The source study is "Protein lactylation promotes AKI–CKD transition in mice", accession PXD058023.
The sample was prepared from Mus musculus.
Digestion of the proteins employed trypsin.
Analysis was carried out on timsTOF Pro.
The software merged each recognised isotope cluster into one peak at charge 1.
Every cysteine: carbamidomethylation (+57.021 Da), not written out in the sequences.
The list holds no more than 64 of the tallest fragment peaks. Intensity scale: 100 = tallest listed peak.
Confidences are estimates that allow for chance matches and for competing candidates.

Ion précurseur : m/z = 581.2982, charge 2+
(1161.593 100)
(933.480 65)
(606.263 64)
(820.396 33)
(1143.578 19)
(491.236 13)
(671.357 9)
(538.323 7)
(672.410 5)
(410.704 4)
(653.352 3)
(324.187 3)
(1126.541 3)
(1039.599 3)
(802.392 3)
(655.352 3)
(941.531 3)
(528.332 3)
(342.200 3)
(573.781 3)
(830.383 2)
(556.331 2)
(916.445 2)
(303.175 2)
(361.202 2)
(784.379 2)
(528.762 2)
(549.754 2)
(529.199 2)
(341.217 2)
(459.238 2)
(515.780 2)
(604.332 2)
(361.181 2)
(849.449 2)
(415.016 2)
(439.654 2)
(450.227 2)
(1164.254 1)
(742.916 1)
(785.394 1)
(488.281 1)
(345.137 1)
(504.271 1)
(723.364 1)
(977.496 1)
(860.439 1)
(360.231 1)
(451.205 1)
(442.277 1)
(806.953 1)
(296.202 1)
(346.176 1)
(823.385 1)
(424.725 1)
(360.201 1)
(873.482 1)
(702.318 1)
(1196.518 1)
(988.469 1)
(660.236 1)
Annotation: {"303.18": "y2", "360.20": "y3", "491.24": "y4", "606.26": "y5", "820.40": "y6", "410.70": "y6^2+", "933.48": "y7", "342.20": "b3", "556.33": "b4", "671.36": "b5", "802.39": "b6", "916.45": "y7-17", "324.19": "b3-18", "538.32": "b4-18", "653.35": "b5-18", "784.38": "b6-18", "528.33": "a4", "1161.59": "precursor"}
Sequence: EVLK(hib)DMGQR
Conf.: high
Mods: hydroxyisobutyrylation on K4
Formula: C48H84N14O17S
Error: -3.5 ppm
Explained intensity: 78%
Bond coverage: 6 of 8
From protein: Mitochondrial import inner membrane translocase subunit Tim22 (Timm22, Q9CQ85)
Observed mass: 1160.582 Da